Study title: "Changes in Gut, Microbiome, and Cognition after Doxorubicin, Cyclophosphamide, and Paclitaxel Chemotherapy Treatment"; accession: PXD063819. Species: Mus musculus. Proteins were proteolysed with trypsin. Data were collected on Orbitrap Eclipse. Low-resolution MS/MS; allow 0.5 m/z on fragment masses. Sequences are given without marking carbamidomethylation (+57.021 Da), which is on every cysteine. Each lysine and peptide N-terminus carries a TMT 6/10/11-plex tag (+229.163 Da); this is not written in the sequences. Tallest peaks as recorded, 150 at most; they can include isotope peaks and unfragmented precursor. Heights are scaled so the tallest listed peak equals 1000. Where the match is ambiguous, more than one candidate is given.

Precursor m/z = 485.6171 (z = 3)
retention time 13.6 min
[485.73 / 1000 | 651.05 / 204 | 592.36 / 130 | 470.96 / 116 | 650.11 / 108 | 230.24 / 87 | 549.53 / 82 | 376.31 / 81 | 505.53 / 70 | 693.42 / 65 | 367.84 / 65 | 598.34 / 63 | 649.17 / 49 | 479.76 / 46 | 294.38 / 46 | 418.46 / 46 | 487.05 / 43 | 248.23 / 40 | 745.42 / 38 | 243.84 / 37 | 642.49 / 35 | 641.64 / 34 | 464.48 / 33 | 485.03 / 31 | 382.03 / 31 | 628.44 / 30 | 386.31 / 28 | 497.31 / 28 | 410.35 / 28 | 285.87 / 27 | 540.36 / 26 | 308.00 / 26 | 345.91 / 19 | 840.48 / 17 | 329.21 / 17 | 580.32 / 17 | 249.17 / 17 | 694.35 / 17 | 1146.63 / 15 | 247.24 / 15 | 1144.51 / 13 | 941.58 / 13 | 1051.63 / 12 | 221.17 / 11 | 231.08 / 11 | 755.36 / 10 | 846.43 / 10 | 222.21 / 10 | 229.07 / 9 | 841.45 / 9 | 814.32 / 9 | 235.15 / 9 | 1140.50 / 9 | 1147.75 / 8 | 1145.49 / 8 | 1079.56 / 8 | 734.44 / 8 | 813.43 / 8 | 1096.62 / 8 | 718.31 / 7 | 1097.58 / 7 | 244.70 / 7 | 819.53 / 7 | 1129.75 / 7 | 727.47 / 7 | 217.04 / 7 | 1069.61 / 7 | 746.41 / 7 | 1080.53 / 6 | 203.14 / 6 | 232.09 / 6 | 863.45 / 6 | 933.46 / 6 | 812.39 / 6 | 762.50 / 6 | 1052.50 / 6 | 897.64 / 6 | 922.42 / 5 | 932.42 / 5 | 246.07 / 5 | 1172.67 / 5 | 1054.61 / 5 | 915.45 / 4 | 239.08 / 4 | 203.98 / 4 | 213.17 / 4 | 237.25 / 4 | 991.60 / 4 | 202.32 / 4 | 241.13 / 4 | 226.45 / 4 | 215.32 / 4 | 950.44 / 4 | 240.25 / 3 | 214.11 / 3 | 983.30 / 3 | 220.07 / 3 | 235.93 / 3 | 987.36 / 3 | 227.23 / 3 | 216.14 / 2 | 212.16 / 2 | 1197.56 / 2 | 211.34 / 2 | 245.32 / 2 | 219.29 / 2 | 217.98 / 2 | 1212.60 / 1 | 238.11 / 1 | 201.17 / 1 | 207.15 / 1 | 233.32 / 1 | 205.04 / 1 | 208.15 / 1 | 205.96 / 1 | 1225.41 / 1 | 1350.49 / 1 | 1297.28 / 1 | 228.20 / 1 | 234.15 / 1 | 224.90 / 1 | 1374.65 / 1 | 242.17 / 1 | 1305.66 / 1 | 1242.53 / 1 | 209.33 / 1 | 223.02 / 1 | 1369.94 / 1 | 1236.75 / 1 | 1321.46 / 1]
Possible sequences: {"RQTFTSEK": "99%"}
Error: -0.0 ppm | Share of listed intensity explained: 25% | Observed mass: 1453.829 Da | Stretches of unproven order: none
Assignments: y1 at 376.31, b4^2+ at 382.03, b1 at 386.31, y6^2+ at 470.96, precursor-18^3+ at 479.76, b2-17 at 497.31, y2 at 505.53, b7^2+ at 540.36, y3 at 592.36, b3-17 at 598.34, y4 at 693.42, y4 iso1 at 694.35, b4-17 at 745.42, b4-17 iso1 at 746.41, b4 at 762.50, y5 at 840.48, y5 iso1 at 841.45, b5 at 863.45, y6 at 941.58, y7 at 1069.61, b7 at 1079.56, b7 iso1 at 1080.53